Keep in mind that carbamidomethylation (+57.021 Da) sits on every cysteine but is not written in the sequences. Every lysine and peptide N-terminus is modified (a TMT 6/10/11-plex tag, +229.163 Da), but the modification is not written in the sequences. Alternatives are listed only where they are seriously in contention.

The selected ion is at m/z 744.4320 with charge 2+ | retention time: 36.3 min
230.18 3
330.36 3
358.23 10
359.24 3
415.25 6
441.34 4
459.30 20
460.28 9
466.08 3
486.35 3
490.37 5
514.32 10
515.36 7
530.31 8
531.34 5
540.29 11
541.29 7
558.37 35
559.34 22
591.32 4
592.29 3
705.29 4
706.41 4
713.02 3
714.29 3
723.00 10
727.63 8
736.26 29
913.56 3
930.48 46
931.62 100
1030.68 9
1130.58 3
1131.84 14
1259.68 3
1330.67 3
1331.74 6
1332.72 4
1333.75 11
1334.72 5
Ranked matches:
- QTVPQNTGGK | 99%
Molecular formula: C58[13C]8H112N16[15N]2O20; Calculated monoisotopic mass: 1486.8509 Da; Cleavages seen: 6 of 9; Source protein: Serotransferrin (TF, P02787); Location: 555-564; Cleavage: one end was not made by the enzyme; Residues whose order the peaks leave open: P4-Q5, G8-K10
Labelled peaks:
- a(1), 330.36
- b(1), 358.23
- y(2)-H2O, 415.25
- b(2)-H2O, 441.34
- b(2), 459.30
- y(3), 490.37
- a(3), 530.31
- b(3)-H2O, 540.29
- b(3), 558.37
- y(4), 591.32
- y(5), 705.29
- parent-NH3^2+, 736.26
- y(7)-NH3, 913.56
- y(7), 930.48
- y(9), 1130.58

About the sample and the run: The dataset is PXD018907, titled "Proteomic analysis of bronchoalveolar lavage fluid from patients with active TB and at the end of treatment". Organism(s): Homo sapiens. Recorded for this sample: material: bronchoalveolar lavage fluid supernatant; mixed groups: active TB pretreatment and end of treatment in one TMT set; extract: albumin and IgG depleted, C18 StageTip fractionated peptides; fraction: fraction 3. The peptides come from proteins digested with trypsin. Instrument used: Orbitrap Fusion Lumos. Fragmentation used: CID. Fragment masses are of low resolution, good to about 0.5 m/z.